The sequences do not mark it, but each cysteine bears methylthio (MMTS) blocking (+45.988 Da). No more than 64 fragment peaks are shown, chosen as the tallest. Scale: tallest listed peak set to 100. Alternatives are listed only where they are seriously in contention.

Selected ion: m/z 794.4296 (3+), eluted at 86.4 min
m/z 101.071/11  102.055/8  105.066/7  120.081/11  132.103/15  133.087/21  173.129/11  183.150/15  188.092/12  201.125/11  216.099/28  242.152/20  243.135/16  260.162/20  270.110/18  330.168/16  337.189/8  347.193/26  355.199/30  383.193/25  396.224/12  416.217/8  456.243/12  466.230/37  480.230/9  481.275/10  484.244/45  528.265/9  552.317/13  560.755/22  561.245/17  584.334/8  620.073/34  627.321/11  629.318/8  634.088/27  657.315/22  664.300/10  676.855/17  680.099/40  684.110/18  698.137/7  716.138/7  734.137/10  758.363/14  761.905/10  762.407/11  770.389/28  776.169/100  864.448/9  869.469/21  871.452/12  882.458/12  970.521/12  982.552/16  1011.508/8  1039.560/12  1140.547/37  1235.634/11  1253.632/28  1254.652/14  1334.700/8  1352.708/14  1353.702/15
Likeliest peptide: DGPITPSTIEELVLGVAAASISQL, probable
Mods: none; Elemental formula: C105H177N25O37; Error: -2.8 ppm; Intensity explained: 40%; Bonds covered: 11 of 23; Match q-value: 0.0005; Protein's organism: Saccharomyces cerevisiae; Neutral mass: 2380.267 Da; Order not shown by the fragments: D1-P3, P6-I9, L14-I21
Interpreted peaks: 132.103 = y_1 | 260.162 = y_2 | 347.193 = y_3 | 270.110 = b_3 | 383.193 = b_4 | 484.244 = b_5 | 882.458 = b_9 | 1011.508 = b_10 | 1140.547 = b_11 | 1253.632 = b_12 | 1352.708 = b_13 | 242.152 = y_2-H2O | 243.135 = y_2-NH3 | 330.168 = y_3-NH3 | 466.230 = b_5-H2O | 864.448 = b_9-H2O | 1235.634 = b_12-H2O | 1334.700 = b_13-H2O | 355.199 = a_4 | 416.217 = int. SISQ | 657.315 = int. PSTIEE | 101.071 = immonium Q | 102.055 = immonium E | 1353.702 = b_13 iso1

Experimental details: Taxon: Saccharomyces cerevisiae. Recorded for this sample: material: mitochondria; method: Orbitrap Exploris 480, DDA positive mode. Protease: trypsin.